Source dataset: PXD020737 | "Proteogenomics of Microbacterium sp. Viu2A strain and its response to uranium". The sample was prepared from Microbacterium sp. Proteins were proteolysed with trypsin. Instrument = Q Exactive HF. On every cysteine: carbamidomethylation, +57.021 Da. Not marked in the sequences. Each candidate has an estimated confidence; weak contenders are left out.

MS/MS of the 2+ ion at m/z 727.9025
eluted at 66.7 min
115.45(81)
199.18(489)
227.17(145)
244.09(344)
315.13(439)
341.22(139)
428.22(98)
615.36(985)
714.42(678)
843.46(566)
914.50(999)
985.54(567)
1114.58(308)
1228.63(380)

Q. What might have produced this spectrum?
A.
- LLNEAAEVGAGVGVR: confident, 99%

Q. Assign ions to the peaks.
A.
199.18 → a2
227.17 → b2
244.09 → internal NE
315.13 → internal NEA
341.22 → b3
428.22 → internal LNEA
615.36 → y7
714.42 → y8
843.46 → y9
914.50 → y10
985.54 → y11
1114.58 → y12
1228.63 → y13

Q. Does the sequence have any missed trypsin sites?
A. None were missed.

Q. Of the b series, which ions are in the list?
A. b2 and b3.

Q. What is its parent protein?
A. Sugar phosphate isomerase/epimerase (PWF71_12085, A0AAJ5SKD1, Microbacterium maritypicum), residues 122 to 136; number of other genes with the same peptide: 2.

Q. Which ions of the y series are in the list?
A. y7, y8, y9, y10, y11, y12 and y13.